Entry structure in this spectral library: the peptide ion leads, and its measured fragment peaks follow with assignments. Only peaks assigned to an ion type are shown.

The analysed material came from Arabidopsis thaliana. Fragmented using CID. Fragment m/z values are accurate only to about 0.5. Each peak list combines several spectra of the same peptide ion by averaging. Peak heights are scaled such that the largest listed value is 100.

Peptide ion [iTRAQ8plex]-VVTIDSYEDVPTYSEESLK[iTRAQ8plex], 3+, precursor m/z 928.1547
1358.7; 24 [y9+ 13C]
1357.7; 54 [y9+]
1327.7; 12 [b9+ 13C]
1326.7; 26 [b9+]
1211.7; 8 [b8+]
1159.6; 8 [y7+]
1110.4; 7 [b17++]
1082.7; 9 [b7+]
997.7; 7 [y6+ 13C]
996.6; 29 [y6+]
910.5; 13 [y5+ 13C]
909.5; 20 [y5+]
893.8; 9 [b13++]
885.2; 26 [b13-H2O++]
780.6; 15 [y4+]
717.4; 13 [b4+]
713.4; 16 [b10++]
679.6; 100 [y9++]
670.7; 20 [y9-H2O++]
664.1; 23 [b9++]
651.6; 13 [y3+]
564.5; 16 [y2+]
503.5; 11 [b2+]
451.4; 54 [y1+]
Certainty: 99%

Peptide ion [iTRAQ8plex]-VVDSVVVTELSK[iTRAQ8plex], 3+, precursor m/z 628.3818
1345.7; 6 [b10+]
1233.6; 5 [b9+ 13C]
1232.6; 12 [b9+]
1103.7; 6 [b8+]
1003.6; 16 [b7+ 13C]
1002.5; 28 [b7+]
904.6; 6 [b6+ 13C]
903.7; 20 [b6+]
881.6; 8 [y5+]
780.5; 5 [y4+]
716.9; 67 [b11++]
707.9; 14 [b11-H2O++]
673.3; 51 [b10++]
664.5; 8 [b10-H2O++]
652.5; 8 [y3+ 13C]
651.5; 32 [y3+]
616.8; 44 [b9++]
607.8; 100 [b9-H2O++]
552.3; 11 [b8++]
543.6; 45 [b8-H2O++]
539.4; 9 [y2+ 13C]
538.4; 68 [y2+]
502.0; 37 [b7++]
451.4; 97 [y1+]
404.2; 7 [b1+]
Certainty: 99%

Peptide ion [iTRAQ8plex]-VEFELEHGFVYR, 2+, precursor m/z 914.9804
1426.7; 51 [y11+ 13C]
1425.7; 84 [y11+]
1408.8; 15 [y11-NH3+]
1296.7; 65 [y10+]
1245.7; 9 [b8+]
1189.7; 10 [b7+ 13C]
1188.6; 20 [b7+]
1052.7; 24 [b6+ 13C]
1051.6; 57 [b6+]
904.5; 8 [b5-H2O+]
809.5; 29 [b4+]
779.5; 32 [y6+ 13C]
778.5; 100 [y6+]
641.4; 32 [y5+]
Certainty: 99%

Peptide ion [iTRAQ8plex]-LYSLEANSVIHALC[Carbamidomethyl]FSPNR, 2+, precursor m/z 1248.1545
1916.0; 23 [y17+ 13C]
1914.9; 21 [y17+]
1897.9; 13 [y17-NH3+]
1828.9; 13 [y16+ 13C]
1828.0; 10 [y16+]
1716.8; 29 [b13+ 13C]
1715.8; 50 [b13+]
1714.9; 27 [y15+]
1698.9; 14 [b13-NH3+]
1603.9; 16 [b12+ 13C]
1602.9; 23 [b12+]
1586.8; 42 [y14+ 13C]
1585.7; 44 [y14+]
1532.9; 25 [b11+ 13C]
1531.7; 24 [b11+]
1515.8; 26 [y13+ 13C]
1514.8; 26 [y13+]
1401.7; 16 [y12+ 13C]
1400.7; 20 [y12+]
1395.7; 31 [b10+ 13C]
1394.6; 54 [b10+]
1314.7; 10 [y11+ 13C]
1313.7; 16 [y11+]
1263.6; 38 [b9-H2O+]
1215.6; 33 [y10+ 13C]
1214.5; 61 [y10+]
1182.7; 22 [b8+]
1164.6; 11 [b8-H2O+]
1102.6; 42 [y9+ 13C]
1101.6; 100 [y9+]
1095.6; 26 [b7+]
982.6; 12 [b6+ 13C]
981.7; 27 [b6+]
965.5; 16 [y8+ 13C]
964.5; 50 [y8+]
911.7; 12 [b5+ 13C]
910.6; 46 [b5+]
893.3; 44 [y7+]
780.4; 38 [y6+]
763.6; 25 [b4-H2O+]
668.4; 13 [b3+]
581.4; 15 [b2+]
473.3; 11 [y4+]
418.3; 15 [b1+]
Certainty: 99%